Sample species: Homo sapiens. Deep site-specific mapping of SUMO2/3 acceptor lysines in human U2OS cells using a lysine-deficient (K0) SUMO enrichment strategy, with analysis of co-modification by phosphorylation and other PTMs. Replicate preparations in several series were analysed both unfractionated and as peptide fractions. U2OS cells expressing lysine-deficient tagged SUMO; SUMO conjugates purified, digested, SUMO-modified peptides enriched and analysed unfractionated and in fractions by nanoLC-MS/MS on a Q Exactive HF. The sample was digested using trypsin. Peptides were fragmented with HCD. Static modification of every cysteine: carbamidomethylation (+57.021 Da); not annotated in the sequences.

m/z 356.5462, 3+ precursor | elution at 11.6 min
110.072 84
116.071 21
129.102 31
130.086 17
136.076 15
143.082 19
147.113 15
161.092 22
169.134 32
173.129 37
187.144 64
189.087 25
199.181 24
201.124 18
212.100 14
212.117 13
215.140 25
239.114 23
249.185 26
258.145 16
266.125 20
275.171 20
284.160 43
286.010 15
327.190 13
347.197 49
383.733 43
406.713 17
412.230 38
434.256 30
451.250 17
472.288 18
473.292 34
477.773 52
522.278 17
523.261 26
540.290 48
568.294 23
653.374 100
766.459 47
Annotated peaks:
110.072 immonium H
129.102 y1-18
130.086 y1-17
147.113 y1
161.092 internal-ST-28
173.129 a2
187.144 internal-TL-28
189.087 internal-ST
201.124 b2
215.140 internal-TL
258.145 y2-17
266.125 internal-QH
275.171 y2
284.160 b3-18
327.190 y5^2
383.733 y6^2
412.230 y3
434.256 y7^2
477.773 y8^2
522.278 y4-18
523.261 y4-17
540.290 y4
653.374 y5
766.459 y6
Ranking:
#1 LSTLIQHQK (0.99)
PTMs: none; Formula: C47H82N14O14; Calculated mass: 1066.6135 Da; Matched intensity: 70%; Backbone bonds with an ion: 8 of 8; Source protein: Zinc finger protein 517 (ZNF517, Q6ZMY9); Residues: 464-472; Taxon: Homo sapiens; Measured neutral mass: 1066.617 Da